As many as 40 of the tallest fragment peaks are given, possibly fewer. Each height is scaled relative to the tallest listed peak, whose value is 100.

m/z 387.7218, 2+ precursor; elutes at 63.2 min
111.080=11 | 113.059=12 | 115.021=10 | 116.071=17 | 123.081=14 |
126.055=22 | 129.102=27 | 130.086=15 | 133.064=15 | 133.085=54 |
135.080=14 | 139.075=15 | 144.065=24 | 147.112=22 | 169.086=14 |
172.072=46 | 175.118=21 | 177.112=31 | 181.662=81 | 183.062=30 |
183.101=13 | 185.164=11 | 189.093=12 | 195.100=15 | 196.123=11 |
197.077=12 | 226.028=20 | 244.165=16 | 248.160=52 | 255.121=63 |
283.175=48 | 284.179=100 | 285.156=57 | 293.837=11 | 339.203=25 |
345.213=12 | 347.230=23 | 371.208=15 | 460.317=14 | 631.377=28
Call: [Acetyl]-TGNLVTK, probability 99%
Molecular formula: C33H59N9O12
Matched intensity: 21%
Bonds covered: 5 of 6
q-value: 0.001
From protein: Adenosylhomocysteinase (ahcY, P9WGV3)
Observed mass: 773.429 Da
What each peak is:
111.080=11 "none" | 113.059=12 "none" | 115.021=10 "none" | 116.071=17 "a1" | 123.081=14 "none" |
126.055=22 "none" | 129.102=27 "y1-H2O" | 130.086=15 "y1-NH3" | 133.064=15 "none" | 133.085=54 "none" |
135.080=14 "none" | 139.075=15 "none" | 144.065=24 "b1" | 147.112=22 "y1" | 169.086=14 "none" |
172.072=46 "none" | 175.118=21 "none" | 177.112=31 "none" | 181.662=81 "none" | 183.062=30 "none" |
183.101=13 "none" | 185.164=11 "none" | 189.093=12 "none" | 195.100=15 "none" | 196.123=11 "none" |
197.077=12 "none" | 226.028=20 "none" | 244.165=16 "none" | 248.160=52 "y2" | 255.121=63 "none" |
283.175=48 "none" | 284.179=100 "none" | 285.156=57 "none" | 293.837=11 "none" | 339.203=25 "none" |
345.213=12 "none" | 347.230=23 "y3" | 371.208=15 "none" | 460.317=14 "y4" | 631.377=28 "y6"

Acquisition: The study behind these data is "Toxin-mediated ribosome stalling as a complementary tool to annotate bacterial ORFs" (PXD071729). Biological source: Mycobacterium tuberculosis H37Rv. Proteolysis was carried out with trypsin. The instrument was Orbitrap Eclipse.